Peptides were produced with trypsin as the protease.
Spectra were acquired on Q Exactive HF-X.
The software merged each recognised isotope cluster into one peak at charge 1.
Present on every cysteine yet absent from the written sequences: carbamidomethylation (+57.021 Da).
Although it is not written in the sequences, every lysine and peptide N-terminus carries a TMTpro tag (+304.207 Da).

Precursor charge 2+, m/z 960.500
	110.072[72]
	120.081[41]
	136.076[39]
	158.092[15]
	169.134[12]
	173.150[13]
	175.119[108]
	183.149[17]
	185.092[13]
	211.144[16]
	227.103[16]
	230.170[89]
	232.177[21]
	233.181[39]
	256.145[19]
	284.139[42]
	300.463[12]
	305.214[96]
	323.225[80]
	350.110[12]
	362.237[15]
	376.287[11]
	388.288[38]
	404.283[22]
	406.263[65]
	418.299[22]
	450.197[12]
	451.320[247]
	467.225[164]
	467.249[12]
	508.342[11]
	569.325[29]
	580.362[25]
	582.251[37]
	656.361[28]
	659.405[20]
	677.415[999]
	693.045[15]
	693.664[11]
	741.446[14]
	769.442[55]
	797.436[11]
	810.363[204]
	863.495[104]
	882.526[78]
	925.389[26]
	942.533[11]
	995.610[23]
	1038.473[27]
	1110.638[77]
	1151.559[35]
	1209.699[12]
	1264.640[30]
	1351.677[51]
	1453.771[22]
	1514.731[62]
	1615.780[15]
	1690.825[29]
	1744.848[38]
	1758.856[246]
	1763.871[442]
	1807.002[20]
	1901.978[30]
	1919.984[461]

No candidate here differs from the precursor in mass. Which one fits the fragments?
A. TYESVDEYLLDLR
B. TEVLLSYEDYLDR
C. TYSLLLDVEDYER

Choose C, TYSLLLDVEDYER.

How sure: 99%
Identified fragments:
175.119: y1
467.225: y3
582.251: y4
810.363: y6
925.389: y7
1038.473: y8
1151.559: y9
1264.640: y10
1351.677: y11
1514.731: y12
406.263: b1
569.325: b2
656.361: b3
769.442: b4
882.526: b5
995.610: b6
1110.638: b7
1209.699: b8
1453.771: b10
158.092: y1-17
450.197: y3-17
741.446: a4
1919.984: prec
136.076: imm. Y
305.214: intact tag